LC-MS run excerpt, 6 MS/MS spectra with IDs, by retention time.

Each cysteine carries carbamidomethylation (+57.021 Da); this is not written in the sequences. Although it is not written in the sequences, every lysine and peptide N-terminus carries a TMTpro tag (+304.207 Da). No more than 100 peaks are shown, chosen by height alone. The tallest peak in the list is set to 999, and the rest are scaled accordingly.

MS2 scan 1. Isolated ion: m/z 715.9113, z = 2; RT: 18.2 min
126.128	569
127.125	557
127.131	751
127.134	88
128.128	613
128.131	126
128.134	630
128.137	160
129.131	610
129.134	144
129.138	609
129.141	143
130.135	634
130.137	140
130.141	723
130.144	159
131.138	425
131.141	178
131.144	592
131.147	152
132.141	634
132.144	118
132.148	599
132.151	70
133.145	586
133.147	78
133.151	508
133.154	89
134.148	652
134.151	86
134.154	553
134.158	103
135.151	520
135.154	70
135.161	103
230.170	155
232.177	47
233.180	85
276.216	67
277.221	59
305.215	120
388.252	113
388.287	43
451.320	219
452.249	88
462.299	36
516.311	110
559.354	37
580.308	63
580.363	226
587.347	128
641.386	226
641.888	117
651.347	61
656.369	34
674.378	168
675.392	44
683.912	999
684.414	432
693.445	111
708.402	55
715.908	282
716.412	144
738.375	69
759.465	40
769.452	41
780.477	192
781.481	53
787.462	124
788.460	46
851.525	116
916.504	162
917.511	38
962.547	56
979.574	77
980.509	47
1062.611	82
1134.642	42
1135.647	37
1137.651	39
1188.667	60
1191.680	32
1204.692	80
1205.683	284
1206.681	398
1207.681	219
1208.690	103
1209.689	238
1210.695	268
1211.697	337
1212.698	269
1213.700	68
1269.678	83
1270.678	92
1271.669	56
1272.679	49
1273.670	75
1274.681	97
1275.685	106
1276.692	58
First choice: M(+15.99)QASIEK
Confidence in the match: near certain
Elemental formula: C49[13C]14H109N11[15N]4O19S; Precursor mass error: -1.1 ppm; Organism: Homo sapiens; Neutral mass: 1429.808 Da
Fragment annotation: y1 (451.320); y2 (580.363); y3 (693.445); y4 (780.477); y5 (851.525); y6 (979.574); b1 (452.249); b2 (580.308); b3 (651.347); b4 (738.375); b6 (980.509); y6-NH3 (962.547); b2-CH4SO (516.311); b3-CH4SO (587.347); b4-CH4SO (674.378); b5-CH4SO (787.462); b6-CH4SO (916.504); precursor-CH4SO++ (683.912); precursor++ (715.908); tag ion (305.215); reporter ion (126.128); reporter ion (127.125); reporter ion (127.131); reporter ion (127.134); reporter ion (128.128); reporter ion (128.131); reporter ion (128.134); reporter ion (128.137); reporter ion (129.131); reporter ion (129.134); reporter ion (129.138); reporter ion (129.141); reporter ion (130.135); reporter ion (130.137); reporter ion (130.141); reporter ion (130.144); reporter ion (131.138); reporter ion (131.141); reporter ion (131.144); reporter ion (131.147); reporter ion (132.141); reporter ion (132.144); reporter ion (132.148); reporter ion (132.151); reporter ion (133.145); reporter ion (133.147); reporter ion (133.151); reporter ion (133.154); reporter ion (134.148); reporter ion (134.151); reporter ion (134.154); reporter ion (134.158); reporter ion (135.151); reporter ion (135.154); reporter ion (135.161); precursor-CH4SO++ M+1 (684.414); precursor++ M+1 (716.412); y4 M+1 (781.481); b5-CH4SO M+1 (788.460); b6-CH4SO M+1 (917.511)

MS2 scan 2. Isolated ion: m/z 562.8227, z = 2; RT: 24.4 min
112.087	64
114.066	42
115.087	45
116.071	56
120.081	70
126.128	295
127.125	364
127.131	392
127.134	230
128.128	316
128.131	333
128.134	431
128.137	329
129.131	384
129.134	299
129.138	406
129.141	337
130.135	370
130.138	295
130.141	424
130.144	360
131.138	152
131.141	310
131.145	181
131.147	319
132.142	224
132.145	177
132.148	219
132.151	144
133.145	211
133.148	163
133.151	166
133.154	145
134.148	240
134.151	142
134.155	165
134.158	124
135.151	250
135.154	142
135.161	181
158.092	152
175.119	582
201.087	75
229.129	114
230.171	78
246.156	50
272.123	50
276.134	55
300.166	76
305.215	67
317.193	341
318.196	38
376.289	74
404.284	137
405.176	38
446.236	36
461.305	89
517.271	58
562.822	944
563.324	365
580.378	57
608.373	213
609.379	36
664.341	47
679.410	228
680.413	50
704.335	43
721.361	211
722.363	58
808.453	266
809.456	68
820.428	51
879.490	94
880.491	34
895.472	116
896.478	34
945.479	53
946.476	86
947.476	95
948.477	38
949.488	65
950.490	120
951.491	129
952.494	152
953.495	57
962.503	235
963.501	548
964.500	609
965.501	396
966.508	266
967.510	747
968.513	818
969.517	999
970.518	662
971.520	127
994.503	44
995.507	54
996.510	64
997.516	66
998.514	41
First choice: VGFAEAAR
Confidence in the match: near certain
Elemental formula: C44[13C]7H82N12[15N]2O14; Precursor mass error: -0.2 ppm; Organism: Homo sapiens; Neutral mass: 1123.631 Da
Fragment annotation: y1 (175.119); y2 (246.156); y3 (317.193); y4 (446.236); y5 (517.271); y6 (664.341); y7 (721.361); b1 (404.284); b2 (461.305); b3 (608.373); b4 (679.410); b5 (808.453); b6 (879.490); y1-NH3 (158.092); y2-NH3 (229.129); y3-NH3 (300.166); y7-NH3 (704.335); a1 (376.289); a3 (580.378); precursor++ (562.822); int AEA (272.123); int GFA (276.134); int GFAE (405.176); immonium R-NH3 (112.087); immonium F (120.081); tag ion (305.215); reporter ion (126.128); reporter ion (127.125); reporter ion (127.131); reporter ion (127.134); reporter ion (128.128); reporter ion (128.131); reporter ion (128.134); reporter ion (128.137); reporter ion (129.131); reporter ion (129.134); reporter ion (129.138); reporter ion (129.141); reporter ion (130.135); reporter ion (130.138); reporter ion (130.141); reporter ion (130.144); reporter ion (131.138); reporter ion (131.141); reporter ion (131.145); reporter ion (131.147); reporter ion (132.142); reporter ion (132.145); reporter ion (132.148); reporter ion (132.151); reporter ion (133.145); reporter ion (133.148); reporter ion (133.151); reporter ion (133.154); reporter ion (134.148); reporter ion (134.151); reporter ion (134.155); reporter ion (134.158); reporter ion (135.151); reporter ion (135.154); reporter ion (135.161); y3 M+1 (318.196); precursor++ M+1 (563.324); b3 M+1 (609.379); b4 M+1 (680.413); y7 M+1 (722.363); b5 M+1 (809.456); b6 M+1 (880.491)

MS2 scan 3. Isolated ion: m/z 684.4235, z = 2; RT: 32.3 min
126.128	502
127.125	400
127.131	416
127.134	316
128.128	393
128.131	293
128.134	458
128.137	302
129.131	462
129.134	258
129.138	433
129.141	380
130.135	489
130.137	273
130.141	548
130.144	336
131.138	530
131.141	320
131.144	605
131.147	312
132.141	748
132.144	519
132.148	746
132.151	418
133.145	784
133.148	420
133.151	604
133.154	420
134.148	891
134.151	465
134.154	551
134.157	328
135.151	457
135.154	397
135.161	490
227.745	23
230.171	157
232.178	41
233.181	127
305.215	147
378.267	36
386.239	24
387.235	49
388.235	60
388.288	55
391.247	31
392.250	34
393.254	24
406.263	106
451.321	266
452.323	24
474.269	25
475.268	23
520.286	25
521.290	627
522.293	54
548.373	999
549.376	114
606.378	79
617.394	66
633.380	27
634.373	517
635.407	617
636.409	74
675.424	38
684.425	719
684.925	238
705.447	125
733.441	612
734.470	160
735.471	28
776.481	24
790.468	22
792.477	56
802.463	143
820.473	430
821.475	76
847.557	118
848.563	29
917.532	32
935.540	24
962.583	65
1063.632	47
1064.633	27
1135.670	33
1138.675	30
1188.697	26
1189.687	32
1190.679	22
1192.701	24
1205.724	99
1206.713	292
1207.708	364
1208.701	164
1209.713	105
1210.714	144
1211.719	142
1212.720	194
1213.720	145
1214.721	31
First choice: TDLVSPK
Confidence in the match: near certain
Elemental formula: C49[13C]14H108N10[15N]4O18; Precursor mass error: +0.5 ppm; Organism: Homo sapiens; Neutral mass: 1366.832 Da
Fragment annotation: y1 (451.321); y2 (548.373); y3 (635.407); y4 (734.470); y5 (847.557); y6 (962.583); b1 (406.263); b2 (521.290); b3 (634.373); b4 (733.441); b5 (820.473); b6 (917.532); y3-H2O (617.394); b5-H2O (802.463); a1 (378.267); a3 (606.378); a4 (705.447); a5 (792.477); precursor-H2O++ (675.424); precursor++ (684.425); tag ion (305.215); reporter ion (126.128); reporter ion (127.125); reporter ion (127.131); reporter ion (127.134); reporter ion (128.128); reporter ion (128.131); reporter ion (128.134); reporter ion (128.137); reporter ion (129.131); reporter ion (129.134); reporter ion (129.138); reporter ion (129.141); reporter ion (130.135); reporter ion (130.137); reporter ion (130.141); reporter ion (130.144); reporter ion (131.138); reporter ion (131.141); reporter ion (131.144); reporter ion (131.147); reporter ion (132.141); reporter ion (132.144); reporter ion (132.148); reporter ion (132.151); reporter ion (133.145); reporter ion (133.148); reporter ion (133.151); reporter ion (133.154); reporter ion (134.148); reporter ion (134.151); reporter ion (134.154); reporter ion (134.157); reporter ion (135.151); reporter ion (135.154); reporter ion (135.161); y1 M+1 (452.323); b2 M+1 (522.293); y2 M+1 (549.376); y3 M+1 (636.409); precursor++ M+1 (684.925); y4 M+1 (735.471); b5 M+1 (821.475); y5 M+1 (848.563)

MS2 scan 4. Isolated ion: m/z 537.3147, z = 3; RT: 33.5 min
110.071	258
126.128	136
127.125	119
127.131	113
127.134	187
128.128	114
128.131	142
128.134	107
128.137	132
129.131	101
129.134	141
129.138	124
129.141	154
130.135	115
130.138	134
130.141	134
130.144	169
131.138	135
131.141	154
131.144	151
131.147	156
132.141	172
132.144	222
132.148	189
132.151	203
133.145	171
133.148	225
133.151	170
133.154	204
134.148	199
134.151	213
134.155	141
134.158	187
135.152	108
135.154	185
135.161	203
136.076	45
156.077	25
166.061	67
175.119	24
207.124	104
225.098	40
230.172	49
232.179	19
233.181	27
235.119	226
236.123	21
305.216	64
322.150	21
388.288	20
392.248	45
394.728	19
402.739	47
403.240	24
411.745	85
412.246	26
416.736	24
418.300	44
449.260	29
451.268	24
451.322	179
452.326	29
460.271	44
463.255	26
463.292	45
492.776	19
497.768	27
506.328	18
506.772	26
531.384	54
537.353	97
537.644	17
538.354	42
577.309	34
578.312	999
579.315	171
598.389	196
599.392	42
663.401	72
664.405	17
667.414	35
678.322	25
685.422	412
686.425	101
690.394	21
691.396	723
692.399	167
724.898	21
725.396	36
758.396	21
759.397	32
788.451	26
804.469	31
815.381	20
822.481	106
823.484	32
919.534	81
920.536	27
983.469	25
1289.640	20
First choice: SADLPHSFK
Confidence in the match: very likely
Elemental formula: C61[13C]14H118N14[15N]4O20; Precursor mass error: +6.3 ppm; Organism: Homo sapiens; Neutral mass: 1608.922 Da
Fragment annotation: y1 (451.322); y2 (598.389); y3 (685.422); y4 (822.481); y4++ (411.745); y5 (919.534); y5++ (460.271); b1 (392.248); b3 (578.312); b4 (691.396); b5 (788.451); b6++ (463.255); b7++ (506.772); y3-H2O (667.414); y4-H2O (804.469); y4-H2O++ (402.739); y5-H2O++ (451.268); b7-H2O++ (497.768); a4 (663.401); int PH-CO (207.124); int HS (225.098); int PH (235.119); int PHS (322.150); immonium H (110.071); tag ion (305.216); reporter ion (126.128); reporter ion (127.125); reporter ion (127.131); reporter ion (127.134); reporter ion (128.128); reporter ion (128.131); reporter ion (128.134); reporter ion (128.137); reporter ion (129.131); reporter ion (129.134); reporter ion (129.138); reporter ion (129.141); reporter ion (130.135); reporter ion (130.138); reporter ion (130.141); reporter ion (130.144); reporter ion (131.138); reporter ion (131.141); reporter ion (131.144); reporter ion (131.147); reporter ion (132.141); reporter ion (132.144); reporter ion (132.148); reporter ion (132.151); reporter ion (133.145); reporter ion (133.148); reporter ion (133.151); reporter ion (133.154); reporter ion (134.148); reporter ion (134.151); reporter ion (134.155); reporter ion (134.158); reporter ion (135.152); reporter ion (135.154); reporter ion (135.161); int PH M+1 (236.123); y4-H2O++ M+1 (403.240); y4++ M+1 (412.246); y1 M+1 (452.326); b3 M+1 (579.315); y2 M+1 (599.392); a4 M+1 (664.405); y3 M+1 (686.425); b4 M+1 (692.399); y4 M+1 (823.484); y5 M+1 (920.536)

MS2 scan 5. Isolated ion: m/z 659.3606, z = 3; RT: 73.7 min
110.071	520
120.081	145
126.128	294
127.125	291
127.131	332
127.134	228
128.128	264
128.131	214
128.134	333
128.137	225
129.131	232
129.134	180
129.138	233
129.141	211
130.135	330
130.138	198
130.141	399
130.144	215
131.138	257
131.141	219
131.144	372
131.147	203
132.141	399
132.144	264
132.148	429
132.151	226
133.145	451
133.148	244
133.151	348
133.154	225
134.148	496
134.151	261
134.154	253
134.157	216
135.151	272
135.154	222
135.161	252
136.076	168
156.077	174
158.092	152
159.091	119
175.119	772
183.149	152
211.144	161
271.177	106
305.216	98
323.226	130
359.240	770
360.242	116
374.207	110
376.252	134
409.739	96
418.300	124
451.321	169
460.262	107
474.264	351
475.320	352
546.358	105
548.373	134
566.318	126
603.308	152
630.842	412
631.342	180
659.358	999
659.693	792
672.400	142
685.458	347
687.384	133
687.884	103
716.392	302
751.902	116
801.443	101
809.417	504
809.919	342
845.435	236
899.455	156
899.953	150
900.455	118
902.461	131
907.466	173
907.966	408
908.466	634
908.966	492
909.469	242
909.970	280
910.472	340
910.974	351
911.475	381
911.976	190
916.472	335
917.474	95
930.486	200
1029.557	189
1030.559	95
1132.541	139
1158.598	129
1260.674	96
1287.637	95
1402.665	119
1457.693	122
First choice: LRDEELAELEDALR
Confidence in the match: near certain
Elemental formula: C78[13C]7H143N21[15N]2O30; Precursor mass error: +2.7 ppm; Organism: Homo sapiens; Neutral mass: 1975.060 Da
Fragment annotation: y1 (175.119); y3 (359.240); y4 (474.264); y5 (603.308); y6 (716.392); y7 (845.435); y8 (916.472); y9 (1029.557); y10 (1158.598); y11 (1287.637); y12 (1402.665); b1 (418.300); b4++ (409.739); b7++ (566.318); b8 (1260.674); b8++ (630.842); b9++ (687.384); b10++ (751.902); b11++ (809.417); y1-NH3 (158.092); y2-NH3 (271.177); y8-NH3 (899.455); b3-NH3 (672.400); b4-NH3 (801.443); b5-NH3 (930.486); precursor+++ (659.358); tag ion (305.216); reporter ion (126.128); reporter ion (127.125); reporter ion (127.131); reporter ion (127.134); reporter ion (128.128); reporter ion (128.131); reporter ion (128.134); reporter ion (128.137); reporter ion (129.131); reporter ion (129.134); reporter ion (129.138); reporter ion (129.141); reporter ion (130.135); reporter ion (130.138); reporter ion (130.141); reporter ion (130.144); reporter ion (131.138); reporter ion (131.141); reporter ion (131.144); reporter ion (131.147); reporter ion (132.141); reporter ion (132.144); reporter ion (132.148); reporter ion (132.151); reporter ion (133.145); reporter ion (133.148); reporter ion (133.151); reporter ion (133.154); reporter ion (134.148); reporter ion (134.151); reporter ion (134.154); reporter ion (134.157); reporter ion (135.151); reporter ion (135.154); reporter ion (135.161); y3 M+1 (360.242); b8++ M+1 (631.342); precursor+++ M+1 (659.693); b9++ M+1 (687.884); b11++ M+1 (809.919); y8-NH3 M+1 (900.455); y8 M+1 (917.474); y9 M+1 (1030.559)

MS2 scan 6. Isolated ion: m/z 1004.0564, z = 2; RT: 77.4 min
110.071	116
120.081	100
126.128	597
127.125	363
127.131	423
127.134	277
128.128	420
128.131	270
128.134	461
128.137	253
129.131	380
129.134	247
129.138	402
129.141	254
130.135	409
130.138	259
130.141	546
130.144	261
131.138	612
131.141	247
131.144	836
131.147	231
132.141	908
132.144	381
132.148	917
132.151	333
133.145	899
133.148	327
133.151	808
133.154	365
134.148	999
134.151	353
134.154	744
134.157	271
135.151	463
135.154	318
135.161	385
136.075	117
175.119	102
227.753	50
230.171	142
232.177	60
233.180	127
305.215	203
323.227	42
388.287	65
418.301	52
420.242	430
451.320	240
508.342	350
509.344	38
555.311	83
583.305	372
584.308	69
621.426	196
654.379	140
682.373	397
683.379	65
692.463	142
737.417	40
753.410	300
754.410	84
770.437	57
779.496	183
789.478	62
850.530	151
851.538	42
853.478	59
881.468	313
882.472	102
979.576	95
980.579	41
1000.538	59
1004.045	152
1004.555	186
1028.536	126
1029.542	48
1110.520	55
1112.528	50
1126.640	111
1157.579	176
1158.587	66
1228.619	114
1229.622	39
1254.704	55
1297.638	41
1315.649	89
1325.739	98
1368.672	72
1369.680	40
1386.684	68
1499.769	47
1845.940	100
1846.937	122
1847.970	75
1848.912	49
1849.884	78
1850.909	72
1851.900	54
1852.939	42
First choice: DYVAQFEASALGK
Confidence in the match: near certain
Elemental formula: C79[13C]14H145N17[15N]4O27; Precursor mass error: +0.6 ppm; Organism: Bos taurus; Neutral mass: 2006.098 Da
Fragment annotation: y1 (451.320); y2 (508.342); y3 (621.426); y4 (692.463); y5 (779.496); y6 (850.530); y7 (979.576); y8 (1126.640); y9 (1254.704); y10 (1325.739); b1 (420.242); b2 (583.305); b3 (682.373); b4 (753.410); b5 (881.468); b6 (1028.536); b7 (1157.579); b8 (1228.619); b9 (1315.649); b10 (1386.684); b11 (1499.769); b9-H2O (1297.638); b10-H2O (1368.672); a2 (555.311); a3 (654.379); a5 (853.478); a6 (1000.538); immonium F (120.081); immonium Y (136.075); tag ion (305.215); reporter ion (126.128); reporter ion (127.125); reporter ion (127.131); reporter ion (127.134); reporter ion (128.128); reporter ion (128.131); reporter ion (128.134); reporter ion (128.137); reporter ion (129.131); reporter ion (129.134); reporter ion (129.138); reporter ion (129.141); reporter ion (130.135); reporter ion (130.138); reporter ion (130.141); reporter ion (130.144); reporter ion (131.138); reporter ion (131.141); reporter ion (131.144); reporter ion (131.147); reporter ion (132.141); reporter ion (132.144); reporter ion (132.148); reporter ion (132.151); reporter ion (133.145); reporter ion (133.148); reporter ion (133.151); reporter ion (133.154); reporter ion (134.148); reporter ion (134.151); reporter ion (134.154); reporter ion (134.157); reporter ion (135.151); reporter ion (135.154); reporter ion (135.161); y2 M+1 (509.344); b2 M+1 (584.308); b3 M+1 (683.379); b4 M+1 (754.410); y6 M+1 (851.538); b5 M+1 (882.472); y7 M+1 (980.579); b6 M+1 (1029.542); b7 M+1 (1158.587); b8 M+1 (1229.622); b10-H2O M+1 (1369.680)

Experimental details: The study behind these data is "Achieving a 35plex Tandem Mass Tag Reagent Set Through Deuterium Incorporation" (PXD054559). This one is from Homo sapiens. Conditions of this sample: material: cells. Peptides were produced with trypsin as the protease. Dissociation method: HCD.